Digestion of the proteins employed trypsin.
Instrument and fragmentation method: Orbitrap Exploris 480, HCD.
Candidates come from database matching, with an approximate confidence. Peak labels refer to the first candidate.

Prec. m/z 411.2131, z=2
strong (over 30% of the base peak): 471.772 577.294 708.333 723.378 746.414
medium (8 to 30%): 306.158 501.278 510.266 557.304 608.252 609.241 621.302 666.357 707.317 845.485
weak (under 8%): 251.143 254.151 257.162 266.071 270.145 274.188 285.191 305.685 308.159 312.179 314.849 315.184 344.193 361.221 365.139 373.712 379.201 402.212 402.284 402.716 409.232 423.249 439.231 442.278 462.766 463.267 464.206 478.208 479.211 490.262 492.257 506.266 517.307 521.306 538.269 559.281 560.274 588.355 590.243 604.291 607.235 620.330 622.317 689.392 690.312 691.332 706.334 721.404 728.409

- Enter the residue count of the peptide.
  The peptide is 7 residues long.

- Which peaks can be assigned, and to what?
  274.188 is y2 +VR, 361.221 is y3 +S, 490.262 is y4 +E, 577.294 is y5 +S, 708.333 is y6 +M, 257.162 is y2-NH3, 344.193 is y3-NH3, 559.281 is y5-H2O, 402.212 is prec-H2O++

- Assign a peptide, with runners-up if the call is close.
  LMSESVR
Confidence: 0.99
Alternative assignments: none
Likely co-fragmented peptide: STVPVGTADKVR/3 at m/z 410.57, with 402.284 is y3, 517.307 is y4, 689.392 is y6, 746.414 is y7, 845.485 is y8